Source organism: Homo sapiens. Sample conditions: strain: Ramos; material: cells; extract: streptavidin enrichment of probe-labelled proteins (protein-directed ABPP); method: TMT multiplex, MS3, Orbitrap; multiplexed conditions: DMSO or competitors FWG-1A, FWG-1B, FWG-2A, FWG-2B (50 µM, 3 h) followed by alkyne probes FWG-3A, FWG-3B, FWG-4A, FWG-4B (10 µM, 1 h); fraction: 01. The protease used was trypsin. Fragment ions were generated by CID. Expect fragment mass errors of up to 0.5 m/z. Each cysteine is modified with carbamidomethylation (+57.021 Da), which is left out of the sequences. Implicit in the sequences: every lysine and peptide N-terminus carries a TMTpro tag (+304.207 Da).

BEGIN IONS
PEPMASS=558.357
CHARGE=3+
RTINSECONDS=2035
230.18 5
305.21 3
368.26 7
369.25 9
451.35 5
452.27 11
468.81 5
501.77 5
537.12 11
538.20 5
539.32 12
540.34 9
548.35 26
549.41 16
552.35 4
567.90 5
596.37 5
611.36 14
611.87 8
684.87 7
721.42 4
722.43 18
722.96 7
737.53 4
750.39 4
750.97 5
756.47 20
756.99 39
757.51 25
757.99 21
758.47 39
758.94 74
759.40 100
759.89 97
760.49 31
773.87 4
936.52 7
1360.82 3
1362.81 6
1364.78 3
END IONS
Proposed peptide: FSGPKPK 0.90
Mods: only the fixed ones
Chemical formula: C60[13C]21H132N12[15N]6O18
Monoisotopic mass: 1672.0494 Da
Annotation:
y1 451.35
y2 548.35
y5^2 567.90
y6^2 611.36
b1 452.27
b3 596.37
b2 or y4^2 539.32
precursor-H2O^3 552.35